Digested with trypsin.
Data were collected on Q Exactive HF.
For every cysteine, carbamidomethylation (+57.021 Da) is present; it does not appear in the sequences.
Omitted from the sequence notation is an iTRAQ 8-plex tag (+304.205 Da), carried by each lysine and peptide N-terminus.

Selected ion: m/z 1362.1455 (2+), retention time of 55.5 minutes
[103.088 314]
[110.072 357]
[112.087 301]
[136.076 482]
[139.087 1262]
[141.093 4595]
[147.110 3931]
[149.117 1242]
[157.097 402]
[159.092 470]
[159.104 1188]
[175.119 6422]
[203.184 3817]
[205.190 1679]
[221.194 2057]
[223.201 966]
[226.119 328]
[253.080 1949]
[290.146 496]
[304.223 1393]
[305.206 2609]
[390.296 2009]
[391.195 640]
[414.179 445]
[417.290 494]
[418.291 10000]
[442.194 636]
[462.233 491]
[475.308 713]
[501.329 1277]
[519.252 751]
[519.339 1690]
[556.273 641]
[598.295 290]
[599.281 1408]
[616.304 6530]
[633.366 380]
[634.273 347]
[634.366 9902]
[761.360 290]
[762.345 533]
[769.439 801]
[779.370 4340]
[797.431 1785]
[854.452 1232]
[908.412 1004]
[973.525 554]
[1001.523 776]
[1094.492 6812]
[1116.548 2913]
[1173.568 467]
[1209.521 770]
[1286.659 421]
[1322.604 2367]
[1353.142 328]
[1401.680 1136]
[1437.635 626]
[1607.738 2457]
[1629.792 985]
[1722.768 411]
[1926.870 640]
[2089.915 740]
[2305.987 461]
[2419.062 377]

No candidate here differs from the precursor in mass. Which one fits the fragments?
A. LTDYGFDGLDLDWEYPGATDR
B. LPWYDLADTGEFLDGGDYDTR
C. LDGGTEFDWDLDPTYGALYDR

The answer is A, LTDYGFDGLDLDWEYPGATDR. The b and y ions that match come to 28 for A, 4 for B and 4 for C.

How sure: 0.99
Peak annotations: 112.087 Imm-R-NH3; 136.076 Imm-Y; 159.092 Imm-W; 175.119 y1; 226.119 int(PGA); 290.146 y2; 390.296 a1; 391.195 y3; 418.291 b1; 442.194 int(PGATD); 462.233 y4; 501.329 b2-H2O; 519.252 y5; 519.339 b2; 598.295 y6-H2O; 599.281 y6-NH3; 616.304 y6; 634.366 b3; 761.360 y7-H2O; 762.345 y7-NH3; 769.439 a4; 779.370 y7; 797.431 b4; 854.452 b5; 908.412 y8; 973.525 a6; 1001.523 b6; 1094.492 y9; 1116.548 b7; 1173.568 b8; 1209.521 y10; 1286.659 b9; 1322.604 y11; 1353.142 prec-H2O²⁺; 1401.680 b10; 1437.635 y12; 1607.738 y14; 1629.792 b12; 1722.768 y15; 1926.870 y17; 2089.915 y18; 2305.987 y20